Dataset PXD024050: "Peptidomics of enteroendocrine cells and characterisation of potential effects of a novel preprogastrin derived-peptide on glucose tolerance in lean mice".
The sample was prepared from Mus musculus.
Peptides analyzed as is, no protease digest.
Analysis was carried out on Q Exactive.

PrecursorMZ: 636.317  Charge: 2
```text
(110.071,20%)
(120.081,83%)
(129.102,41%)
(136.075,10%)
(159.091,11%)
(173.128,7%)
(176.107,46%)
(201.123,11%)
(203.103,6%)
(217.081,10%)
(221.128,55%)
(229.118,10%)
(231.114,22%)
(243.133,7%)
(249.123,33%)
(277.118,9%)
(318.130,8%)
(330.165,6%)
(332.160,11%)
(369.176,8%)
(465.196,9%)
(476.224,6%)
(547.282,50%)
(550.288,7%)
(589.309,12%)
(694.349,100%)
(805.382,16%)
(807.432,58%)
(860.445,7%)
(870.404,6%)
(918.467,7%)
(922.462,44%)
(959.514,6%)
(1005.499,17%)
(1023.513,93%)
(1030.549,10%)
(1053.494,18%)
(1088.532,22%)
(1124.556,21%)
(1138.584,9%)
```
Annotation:
  547.282 y5
  694.349 y6 +F
  807.432 y7 +L
  922.462 y8 +D
  1023.513 y9 +T
  1124.556 y10 +T
  249.123 b2 +FT
  465.196 b4 +TD
  1053.494 b9
  201.123 y2-H2O
  1005.499 y9-H2O
  231.114 b2-H2O
  332.160 b3-H2O
  221.128 a2
  203.103 int TT
  217.081 int TD
  229.118 int DL
  318.130 int TTD
  330.165 int TDL
  476.224 int FGRD
  120.081 imm(F)
Match: FTTDLFGRDLS
Assignment confidence: confident
PTMs: none; Chemical formula: C57H86N14O19; Matched intensity: 72%; Bond coverage: 7 of 10; Taxon: Mus musculus; Measured neutral mass: 1270.619 Da